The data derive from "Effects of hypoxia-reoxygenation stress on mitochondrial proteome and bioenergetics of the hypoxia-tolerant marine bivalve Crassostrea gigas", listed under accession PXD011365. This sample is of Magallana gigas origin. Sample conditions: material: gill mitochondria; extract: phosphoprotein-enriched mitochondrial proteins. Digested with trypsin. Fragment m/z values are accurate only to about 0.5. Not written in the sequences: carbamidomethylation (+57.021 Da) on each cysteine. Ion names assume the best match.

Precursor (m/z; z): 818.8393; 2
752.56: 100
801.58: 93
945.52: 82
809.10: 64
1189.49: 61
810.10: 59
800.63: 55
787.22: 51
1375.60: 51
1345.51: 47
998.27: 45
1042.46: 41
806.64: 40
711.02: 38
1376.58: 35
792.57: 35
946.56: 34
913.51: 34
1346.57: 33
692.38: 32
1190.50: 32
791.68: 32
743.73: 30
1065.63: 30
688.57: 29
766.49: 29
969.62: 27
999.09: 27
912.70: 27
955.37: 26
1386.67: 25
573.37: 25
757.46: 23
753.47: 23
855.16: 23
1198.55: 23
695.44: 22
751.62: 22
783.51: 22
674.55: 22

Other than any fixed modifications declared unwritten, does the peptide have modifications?
No modification to report.

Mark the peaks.
1198.55 y9, 1345.51 y10, 913.51 b7, 1042.46 b8, 1189.49 b9, 1375.60 b10, 688.57 b10^2, 752.56 b11^2, 1190.50 b9 iso1, 1346.57 y10 iso1, 1376.58 b10 iso1

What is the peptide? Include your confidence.
#1 YQFGKECEFWQD	0.99